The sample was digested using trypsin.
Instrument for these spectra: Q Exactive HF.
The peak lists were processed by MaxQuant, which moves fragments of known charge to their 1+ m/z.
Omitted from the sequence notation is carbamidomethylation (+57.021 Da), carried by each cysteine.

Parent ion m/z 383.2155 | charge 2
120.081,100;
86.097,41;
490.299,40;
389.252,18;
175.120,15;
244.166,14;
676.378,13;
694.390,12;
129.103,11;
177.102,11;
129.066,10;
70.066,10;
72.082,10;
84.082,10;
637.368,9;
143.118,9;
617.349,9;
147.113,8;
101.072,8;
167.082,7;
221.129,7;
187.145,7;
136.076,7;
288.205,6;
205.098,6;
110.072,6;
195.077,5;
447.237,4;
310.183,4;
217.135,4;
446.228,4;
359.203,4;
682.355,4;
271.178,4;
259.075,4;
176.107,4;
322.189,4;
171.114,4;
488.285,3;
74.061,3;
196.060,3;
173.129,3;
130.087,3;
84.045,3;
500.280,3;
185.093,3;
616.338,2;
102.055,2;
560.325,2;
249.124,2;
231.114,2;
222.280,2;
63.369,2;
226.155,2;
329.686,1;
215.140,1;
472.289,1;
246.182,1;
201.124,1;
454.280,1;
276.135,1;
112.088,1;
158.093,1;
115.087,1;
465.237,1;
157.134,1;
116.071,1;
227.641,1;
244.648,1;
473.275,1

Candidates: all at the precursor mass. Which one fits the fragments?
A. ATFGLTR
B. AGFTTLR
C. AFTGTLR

(B)
How many b and y ions match? 3 for A, 8 for B and 4 for C.

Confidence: almost certain
Fragment matches: 175.120 [y(1)] | 288.205 [y(2)] | 389.252 [y(3)] | 490.299 [y(4)] | 637.368 [y(5)] | 694.390 [y(6)] | 129.066 [b(2)] | 276.135 [b(3)] | 158.093 [y(1)-17] | 271.178 [y(2)-17] | 472.289 [y(4)-18] | 473.275 [y(4)-17] | 310.183 [y(5)-18^2] | 676.378 [y(6)-18] | 101.072 [a(2)] | 177.102 [int(GF-28)] | 187.145 [int(TL-28)] | 205.098 [int(GF)] | 215.140 [int(TL)] | 221.129 [int(FT-28)] | 231.114 [int(FT-18)] | 249.124 [int(FT)] | 74.061 [Imm-T] | 86.097 [Imm-L/I] | 112.088 [Imm-R-17] | 120.081 [Imm-F]